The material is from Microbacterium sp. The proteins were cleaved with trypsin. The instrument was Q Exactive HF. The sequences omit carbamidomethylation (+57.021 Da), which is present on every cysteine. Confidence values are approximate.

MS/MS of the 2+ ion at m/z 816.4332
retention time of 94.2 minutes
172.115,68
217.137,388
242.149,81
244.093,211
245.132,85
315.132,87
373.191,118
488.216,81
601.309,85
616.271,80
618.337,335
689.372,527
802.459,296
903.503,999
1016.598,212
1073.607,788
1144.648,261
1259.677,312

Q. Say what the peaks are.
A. y6 (618.337), y7 +A (689.372), y8 +I (802.459), y9 +T (903.503), y10 +I (1016.598), y11 +G (1073.607), y12 +A (1144.648), y13 +D (1259.677), b2 +ML (245.132), b3 +Q (373.191), b4 +D (488.216), b6 +AG (616.271), y6-NH3 (601.309), a2 (217.137), internal LQ (242.149), internal QD (244.093), internal QDA (315.132)

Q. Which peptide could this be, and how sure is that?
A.
  MLQDAGITIAPFAGAR (secure, 99%)

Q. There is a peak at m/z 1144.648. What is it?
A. The ion y12 gives the peak at m/z 1144.648; it corresponds to the last 12 residues (AGITIAPFAGAR), charge 1+.

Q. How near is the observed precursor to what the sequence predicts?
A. The error is +1.1 ppm, given a calculated m/z of 816.4323.